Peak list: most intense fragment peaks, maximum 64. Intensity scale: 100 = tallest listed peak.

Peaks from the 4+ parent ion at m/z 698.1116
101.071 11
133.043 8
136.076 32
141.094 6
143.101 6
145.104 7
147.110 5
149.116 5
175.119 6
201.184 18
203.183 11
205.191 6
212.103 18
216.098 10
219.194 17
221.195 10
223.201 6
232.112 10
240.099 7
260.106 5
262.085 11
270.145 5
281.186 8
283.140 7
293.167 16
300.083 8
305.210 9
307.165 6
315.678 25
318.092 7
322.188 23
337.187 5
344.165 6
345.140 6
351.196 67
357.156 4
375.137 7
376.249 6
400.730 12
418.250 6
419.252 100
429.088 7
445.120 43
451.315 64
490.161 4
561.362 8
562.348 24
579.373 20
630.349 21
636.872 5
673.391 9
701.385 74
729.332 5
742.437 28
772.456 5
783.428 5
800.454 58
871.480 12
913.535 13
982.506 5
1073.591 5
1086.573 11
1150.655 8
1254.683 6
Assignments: 451.315 is y_1 +K(+304.21) | 579.373 is y_2 +Q | 742.437 is y_3 +Y | 871.480 is y_4 +E | 1086.573 is y_6 +SQ | 419.252 is b_1 +(+304.21)-N | 630.349 is b_3 +PN | 701.385 is b_4 +A | 800.454 is b_5 +V | 913.535 is b_6 +L | 561.362 is y_2-H2O | 562.348 is y_2-NH3 | 982.506 is y_5-NH3 | 783.428 is b_5-NH3 | 673.391 is a_4 | 772.456 is a_5 | 212.103 is int(PN) | 216.098 is int(SQ) | 232.112 is int(C(+57.02)V-CO) | 260.106 is int(C(+57.02)V) | 262.085 is int(TC(+57.02)) | 283.140 is int(PNA) | 300.083 is int(DDS-H2O) | 318.092 is int(DDS) | 345.140 is int(SQE) | 375.137 is int(C(+57.02)VD) | 490.161 is int(C(+57.02)VDD) | 101.071 is Q immonium | 133.043 is C(cam) immonium | 136.076 is Y immonium | 305.210 is intact tag
Rank 1: (+304.21)-NPNAVLTC(+57.02)VDDSLSQEYQK(+304.21) 0.99
PTMs: an iTRAQ 8-plex tag on the N-terminus, carbamidomethylation on C8 and an iTRAQ 8-plex tag on K19
Monoisotopic mass: 2788.4163 Da
Measured neutral mass: 2788.417 Da
Order not shown by the fragments: P2-N3, T7-L13, S14-Q15

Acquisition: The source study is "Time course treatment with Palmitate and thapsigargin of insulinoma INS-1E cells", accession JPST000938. Sample organism: Rattus rattus. Conditions of this sample: material: INS-1E insulinoma cells; strain: INS-1E. The peptides come from proteins digested with trypsin. Spectra from LTQ Orbitrap Velos, fragmentation method HCD.